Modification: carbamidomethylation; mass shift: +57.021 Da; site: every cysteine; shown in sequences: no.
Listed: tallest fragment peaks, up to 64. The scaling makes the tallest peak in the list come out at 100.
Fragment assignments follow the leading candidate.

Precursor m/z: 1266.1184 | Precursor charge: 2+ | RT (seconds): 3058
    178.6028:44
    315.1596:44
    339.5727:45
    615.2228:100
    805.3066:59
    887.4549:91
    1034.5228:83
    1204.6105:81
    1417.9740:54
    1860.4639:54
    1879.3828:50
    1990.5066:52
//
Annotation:
* 887.4549 = y8
* 1034.5228 = y9
* 1204.6105 = y11
* 615.2228 = b6
Peptide matches:
#1 [Gln->pyro-Glu]-QSETEGIWTLQAGIFPENTASLR (confidence 0.60)

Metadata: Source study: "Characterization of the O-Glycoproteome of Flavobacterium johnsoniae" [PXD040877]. Taxon: Flavobacterium johnsoniae UW101. Cells fractionated into membrane, soluble and culture fluid; SDS-PAGE, 12 gel bands excised, in-gel trypsin digestion; label-free LC-MS/MS on Orbitrap Fusion Lumos. Sample details: strain: UW101; material: soluble fraction; extract: SDS-PAGE gel bands, trypsin digest. Proteins were subjected to digestion with trypsin. Tandem mass spectra were obtained on Orbitrap Fusion Lumos.